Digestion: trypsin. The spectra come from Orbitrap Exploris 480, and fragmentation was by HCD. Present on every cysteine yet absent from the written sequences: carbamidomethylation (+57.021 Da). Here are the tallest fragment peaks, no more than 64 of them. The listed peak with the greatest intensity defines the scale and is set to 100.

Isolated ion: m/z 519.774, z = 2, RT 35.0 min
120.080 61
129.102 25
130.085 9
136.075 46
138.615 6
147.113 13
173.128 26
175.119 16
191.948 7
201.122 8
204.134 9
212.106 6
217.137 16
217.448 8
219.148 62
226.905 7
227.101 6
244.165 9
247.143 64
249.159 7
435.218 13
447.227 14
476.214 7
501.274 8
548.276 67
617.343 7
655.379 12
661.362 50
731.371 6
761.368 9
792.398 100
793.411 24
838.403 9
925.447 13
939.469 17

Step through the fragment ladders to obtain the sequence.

With a charge of 2+, the precursor at m/z 519.774 amounts to 1037.533 Da as a neutral molecule.

The y ladder begins at 19.018 (water plus a proton) and is read from the C-terminus:
y1 175.119: +156.101 = R
y 447.227: +272.108 = an unread stretch
y 548.276: +101.049 = T
y 661.362: +113.086 = L/I
y 792.398: +131.036 = M
y 939.469: +147.071 = F
Step from the last y ion to MH+: 99.07 = V

Sequence with mass gaps: VFMLT<gap 272.108>R. L = Leu or Ile.

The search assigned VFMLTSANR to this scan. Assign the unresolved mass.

Gap 272.108 -> SAN (272.112)
The peptide's calculated mass is 1037.533 Da.

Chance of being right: 0.99
Labelled peaks:
120.080 → F immonium
175.119 → y1
219.148 → a2
247.143 → b2
447.227 → y4
548.276 → y5
661.362 → y6
792.398 → y7
939.469 → y8